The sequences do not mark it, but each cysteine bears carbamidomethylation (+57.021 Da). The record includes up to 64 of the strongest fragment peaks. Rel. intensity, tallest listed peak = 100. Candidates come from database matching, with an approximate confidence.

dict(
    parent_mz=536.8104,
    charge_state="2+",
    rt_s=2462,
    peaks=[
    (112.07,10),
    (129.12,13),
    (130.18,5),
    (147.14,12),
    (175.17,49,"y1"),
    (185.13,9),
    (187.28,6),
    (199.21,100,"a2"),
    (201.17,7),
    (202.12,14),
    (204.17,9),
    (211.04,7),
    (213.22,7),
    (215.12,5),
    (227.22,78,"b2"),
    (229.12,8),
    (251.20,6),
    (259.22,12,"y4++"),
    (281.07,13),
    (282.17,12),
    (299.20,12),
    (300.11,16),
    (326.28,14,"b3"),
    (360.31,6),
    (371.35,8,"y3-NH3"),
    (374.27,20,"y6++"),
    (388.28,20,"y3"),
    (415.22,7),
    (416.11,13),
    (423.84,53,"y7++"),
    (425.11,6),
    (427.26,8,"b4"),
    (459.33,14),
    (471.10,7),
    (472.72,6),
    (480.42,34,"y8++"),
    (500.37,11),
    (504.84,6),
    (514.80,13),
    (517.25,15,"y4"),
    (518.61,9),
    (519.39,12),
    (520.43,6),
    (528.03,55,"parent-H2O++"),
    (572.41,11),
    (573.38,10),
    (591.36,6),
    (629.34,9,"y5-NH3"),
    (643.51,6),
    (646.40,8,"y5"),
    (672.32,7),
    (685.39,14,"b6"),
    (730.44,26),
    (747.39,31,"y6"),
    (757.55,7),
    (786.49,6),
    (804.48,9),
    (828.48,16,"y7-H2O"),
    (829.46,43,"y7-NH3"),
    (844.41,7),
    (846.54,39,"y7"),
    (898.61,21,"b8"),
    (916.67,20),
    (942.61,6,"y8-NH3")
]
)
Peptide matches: {"LIVTEEGRR": 0.99}
Formula: C45H81N15O15
Calculated mass: 1071.6037 Da
Share of listed intensity explained: 62%
Cleavages seen: 7 of 8
Protein match: Putative DNA-directed RNA polymerase beta subunit 1 (SPN3US_0023, G5DEB6)
Taxon: Salmonella phage
Measured neutral mass: 1071.606 Da
Residues whose order the peaks leave open: G7-R8

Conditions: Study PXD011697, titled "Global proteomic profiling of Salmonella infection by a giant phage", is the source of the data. The material is from Salmonella phage SPN3US. Experimental condition: material: cells; medium: M9CA medium with glucose. Digestion protease: trypsin. Instrument: Orbitrap Fusion Lumos. Fragments were measured at unit resolution, so match them within 0.5 m/z.